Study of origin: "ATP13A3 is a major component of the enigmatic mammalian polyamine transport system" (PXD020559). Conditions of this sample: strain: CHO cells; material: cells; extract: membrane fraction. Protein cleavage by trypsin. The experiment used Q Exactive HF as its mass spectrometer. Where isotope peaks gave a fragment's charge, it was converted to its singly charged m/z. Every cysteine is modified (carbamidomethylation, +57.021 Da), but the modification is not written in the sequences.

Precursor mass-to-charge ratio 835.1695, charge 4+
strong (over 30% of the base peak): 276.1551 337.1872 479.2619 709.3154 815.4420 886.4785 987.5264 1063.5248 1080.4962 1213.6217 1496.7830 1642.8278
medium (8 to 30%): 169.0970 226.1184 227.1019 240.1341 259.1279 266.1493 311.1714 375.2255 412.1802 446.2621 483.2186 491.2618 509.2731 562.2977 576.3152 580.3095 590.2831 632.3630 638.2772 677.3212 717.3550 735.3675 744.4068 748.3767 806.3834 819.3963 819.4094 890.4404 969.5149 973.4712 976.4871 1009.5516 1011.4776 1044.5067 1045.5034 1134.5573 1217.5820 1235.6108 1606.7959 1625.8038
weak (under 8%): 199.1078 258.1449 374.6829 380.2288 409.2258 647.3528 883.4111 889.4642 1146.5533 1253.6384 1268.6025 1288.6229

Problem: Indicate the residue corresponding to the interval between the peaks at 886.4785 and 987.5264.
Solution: The gap amounts to 101.0479; the matching residue is threonine (T) at residue mass 101.0477.

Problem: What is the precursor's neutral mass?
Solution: Multiplying (m/z − 1.00728) by 4 gives a neutral mass of 3336.649 Da.

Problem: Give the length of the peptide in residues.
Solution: Its length is 36 residues.

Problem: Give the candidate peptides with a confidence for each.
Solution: APAPAAPPAAATPEPQGEAPPAAATASSEQSVAVKE (0.98)

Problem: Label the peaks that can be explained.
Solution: b2 = 169.0970, internal TP = 199.1078, internal PQ = 226.1184, internal PE = 227.1019, b3 = 240.1341, y2-H2O = 258.1449, y2-NH3 = 259.1279, internal PAP = 266.1493, y2 = 276.1551, internal APAA = 311.1714, b4 = 337.1872, y3 = 375.2255, internal EPQG = 412.1802, y4 = 446.2621, b6 = 479.2619, internal PQGEA = 483.2186, internal PPAAAT = 509.2731, b7 = 576.3152, y6 = 632.3630, internal PEPQGE = 638.2772, b9 = 744.4068, b10 = 815.4420, b11 = 886.4785, y8 = 889.4642, b12-H2O = 969.5149, y9 = 976.4871, b12 = 987.5264, y10 = 1063.5248, y11 = 1134.5573, b14 = 1213.6217, y12 = 1235.6108, b18-H2O = 1606.7959, y17-NH3 = 1625.8038, y17 = 1642.8278

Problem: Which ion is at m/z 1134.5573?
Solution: m/z 1134.5573 is y11: the last 11 residues (ASSEQSVAVKE), charge 1+.

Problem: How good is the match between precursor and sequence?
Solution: theoretical_mz=835.1691; error=+0.5 ppm.

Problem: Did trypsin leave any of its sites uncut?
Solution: Count: 1. Location: after K35.

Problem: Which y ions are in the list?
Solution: y2, y3, y4, y6, y8, y9, y10, y11, y12 and y17.